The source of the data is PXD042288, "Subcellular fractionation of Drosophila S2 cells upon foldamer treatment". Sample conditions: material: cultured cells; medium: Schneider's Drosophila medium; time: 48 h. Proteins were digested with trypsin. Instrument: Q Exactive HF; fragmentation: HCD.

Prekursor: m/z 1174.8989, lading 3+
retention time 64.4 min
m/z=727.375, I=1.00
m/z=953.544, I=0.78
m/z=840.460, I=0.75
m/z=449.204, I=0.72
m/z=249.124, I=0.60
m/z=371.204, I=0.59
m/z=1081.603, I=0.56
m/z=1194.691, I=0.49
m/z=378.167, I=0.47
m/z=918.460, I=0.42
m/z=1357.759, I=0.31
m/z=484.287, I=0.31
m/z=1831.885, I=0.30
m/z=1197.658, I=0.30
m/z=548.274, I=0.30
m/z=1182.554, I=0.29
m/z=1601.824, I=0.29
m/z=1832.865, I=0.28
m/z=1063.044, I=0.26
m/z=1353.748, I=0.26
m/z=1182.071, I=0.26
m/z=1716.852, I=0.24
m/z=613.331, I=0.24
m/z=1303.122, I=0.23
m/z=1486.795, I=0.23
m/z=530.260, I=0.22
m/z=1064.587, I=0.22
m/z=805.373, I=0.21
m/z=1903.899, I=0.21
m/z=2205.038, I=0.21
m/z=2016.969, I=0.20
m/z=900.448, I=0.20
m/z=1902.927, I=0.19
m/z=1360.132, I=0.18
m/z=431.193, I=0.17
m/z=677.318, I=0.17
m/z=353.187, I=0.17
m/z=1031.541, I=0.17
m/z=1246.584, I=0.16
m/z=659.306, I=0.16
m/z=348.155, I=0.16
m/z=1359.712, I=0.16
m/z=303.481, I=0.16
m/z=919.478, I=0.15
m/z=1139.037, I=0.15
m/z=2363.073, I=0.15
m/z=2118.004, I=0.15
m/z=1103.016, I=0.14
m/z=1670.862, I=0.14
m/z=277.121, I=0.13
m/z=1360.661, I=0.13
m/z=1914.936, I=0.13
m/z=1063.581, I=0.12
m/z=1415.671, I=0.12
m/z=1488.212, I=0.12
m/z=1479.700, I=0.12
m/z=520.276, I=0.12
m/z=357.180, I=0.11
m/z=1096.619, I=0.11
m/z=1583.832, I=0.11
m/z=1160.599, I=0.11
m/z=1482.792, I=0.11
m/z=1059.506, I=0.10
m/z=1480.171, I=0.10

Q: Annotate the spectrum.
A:
ion	m/z
y3	371.204
y4	484.287
y5	613.331
y6	727.375
y7	840.460
y8	953.544
y9	1081.603
y10	1194.691
y11	1357.759
y12	1486.795
y13	1601.824
y14	1716.852
y15	1831.885
y16	1902.927
y17	2016.969
y18	2118.004
y18^2	1059.506
y19	2205.038
y19^2	1103.016
y21^2	1182.071
y22^2	1246.584
y23^2	1303.122
y26^2	1488.212
b2	249.124
b3	378.167
b4	449.204
b5	548.274
b6	677.318
b7	805.373
b8	918.460
b9	1031.541
b10	1160.599
y9-H2O	1063.581
y9-NH3	1064.587
y26-NH3^2	1479.700
b4-H2O	431.193
b5-H2O	530.260
b6-H2O	659.306
b8-H2O	900.448
a5	520.276
int(FE)	277.121
int(FEA)	348.155
int(VEQ)	357.180

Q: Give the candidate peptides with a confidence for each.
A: TFEAVEQLLESASTNADDDEYLQLINEIHSK, probability 0.99

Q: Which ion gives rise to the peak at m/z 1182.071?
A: m/z 1182.071 corresponds to y21^2, i.e. the last 21 residues (SASTNADDDEYLQLINEIHSK), charge 2+.

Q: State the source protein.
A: Fatty acid synthase (FASN1, B7Z001), residues 569 to 599 (shared; other genes: 1).

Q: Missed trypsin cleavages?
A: Count: 0.